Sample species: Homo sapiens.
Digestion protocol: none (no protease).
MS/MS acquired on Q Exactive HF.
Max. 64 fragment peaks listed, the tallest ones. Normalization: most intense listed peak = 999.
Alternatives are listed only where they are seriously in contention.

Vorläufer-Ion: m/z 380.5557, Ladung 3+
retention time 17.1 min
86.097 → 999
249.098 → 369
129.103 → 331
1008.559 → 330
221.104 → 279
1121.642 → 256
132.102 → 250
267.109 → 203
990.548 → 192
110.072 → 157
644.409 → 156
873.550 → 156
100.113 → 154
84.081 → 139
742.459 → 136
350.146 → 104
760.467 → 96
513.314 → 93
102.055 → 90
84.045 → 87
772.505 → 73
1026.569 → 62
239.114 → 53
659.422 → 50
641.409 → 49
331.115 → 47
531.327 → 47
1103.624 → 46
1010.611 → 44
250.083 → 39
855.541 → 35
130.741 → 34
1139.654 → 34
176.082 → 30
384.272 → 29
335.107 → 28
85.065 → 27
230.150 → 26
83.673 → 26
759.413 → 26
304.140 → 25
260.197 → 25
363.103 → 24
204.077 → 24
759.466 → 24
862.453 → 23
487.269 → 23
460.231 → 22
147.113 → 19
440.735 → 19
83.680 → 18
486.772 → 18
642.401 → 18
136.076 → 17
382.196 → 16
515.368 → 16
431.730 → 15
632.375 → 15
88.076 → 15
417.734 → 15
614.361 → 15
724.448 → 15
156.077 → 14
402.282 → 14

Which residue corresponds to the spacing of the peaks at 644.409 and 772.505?
Gap: 128.096 | Match: lysine (K) | Residue mass: 128.095

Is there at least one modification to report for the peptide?
No, none.

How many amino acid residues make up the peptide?
Residue count: 9.

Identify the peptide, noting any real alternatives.
EHTKERVKL, 99%

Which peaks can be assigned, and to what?
84.045 is immonium E-H2O, 84.081 is immonium K-NH3, 86.097 is immonium L/I, 102.055 is a1, 110.072 is immonium H, 132.102 is y1, 230.150 is int(TK), 239.114 is a2, 249.098 is b2-H2O, 260.197 is y2, 267.109 is b2, 350.146 is b3-H2O, 382.196 is b6-H2O(2+), 384.272 is int(RVK), 431.730 is b7-H2O(2+), 440.735 is b7(2+), 513.314 is int(KERV), 515.368 is y4, 644.409 is y5, 772.505 is y6, 855.541 is y7-H2O, 862.453 is b7-H2O, 873.550 is y7, 990.548 is b8-H2O, 1008.559 is b8, 1010.611 is y8, 1139.654 is parent

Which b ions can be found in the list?
b2, b7 and b8.

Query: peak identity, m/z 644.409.
You are looking at y5 at m/z 644.409, which corresponds to the last 5 residues (ERVKL), charge 1+.

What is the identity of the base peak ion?
m/z 86.097 is due to immonium L/I, that is, the immonium ion of leucine or isoleucine.

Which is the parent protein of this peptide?
Protein RCC2 (RCC2, Q9P258), residues 89 to 97.